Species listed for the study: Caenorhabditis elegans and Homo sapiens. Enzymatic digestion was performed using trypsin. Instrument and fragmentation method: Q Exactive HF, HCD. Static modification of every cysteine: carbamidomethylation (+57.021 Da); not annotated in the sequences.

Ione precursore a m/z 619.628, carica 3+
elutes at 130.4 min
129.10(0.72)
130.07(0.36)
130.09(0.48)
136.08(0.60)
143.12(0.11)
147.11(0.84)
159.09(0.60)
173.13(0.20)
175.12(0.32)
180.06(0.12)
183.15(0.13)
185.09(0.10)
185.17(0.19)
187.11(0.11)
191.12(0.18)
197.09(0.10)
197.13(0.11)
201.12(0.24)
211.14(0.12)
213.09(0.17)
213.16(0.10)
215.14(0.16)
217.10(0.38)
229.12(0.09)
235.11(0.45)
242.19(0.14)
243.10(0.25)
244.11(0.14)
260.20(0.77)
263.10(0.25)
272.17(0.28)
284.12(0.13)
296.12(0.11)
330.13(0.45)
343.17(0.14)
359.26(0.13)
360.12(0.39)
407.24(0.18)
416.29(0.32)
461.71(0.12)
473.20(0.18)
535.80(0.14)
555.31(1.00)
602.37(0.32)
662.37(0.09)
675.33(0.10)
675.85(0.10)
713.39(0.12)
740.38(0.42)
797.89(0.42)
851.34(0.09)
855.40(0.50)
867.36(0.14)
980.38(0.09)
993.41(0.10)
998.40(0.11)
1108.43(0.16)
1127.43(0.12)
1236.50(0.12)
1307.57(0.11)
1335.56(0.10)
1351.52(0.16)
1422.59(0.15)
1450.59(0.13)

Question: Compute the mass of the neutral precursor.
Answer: 1855.862 Da, obtained as 3 × (m/z − 1.00728).

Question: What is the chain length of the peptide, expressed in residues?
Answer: 15 residues.

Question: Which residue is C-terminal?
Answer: Residue: lysine (K).

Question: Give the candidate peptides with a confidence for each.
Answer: FDDERFGMEQWGVLK
Estimated confidence: secure, 99%

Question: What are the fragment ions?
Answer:
y1	147.11
y2	260.20
y1-H2O	129.10
W immonium	159.09
y14 2+	855.40
y1-NH3	130.09
a2	235.11
y12 2+	740.38
y13 2+	797.89
b3-H2O	360.12
y4	416.29
y5	602.37
b2	263.10
internal VL-CO	185.17
b7	867.36
internal WG	244.11
y2-H2O	242.19
internal WGV	343.17
y3	359.26
b9	1127.43
y6-NH3	713.39
b8	998.40
internal VL	213.16
y11 2+	675.85
b8-H2O	980.38

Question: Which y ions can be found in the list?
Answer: y1, y2, y3, y4, y5, y11, y12, y13 and y14.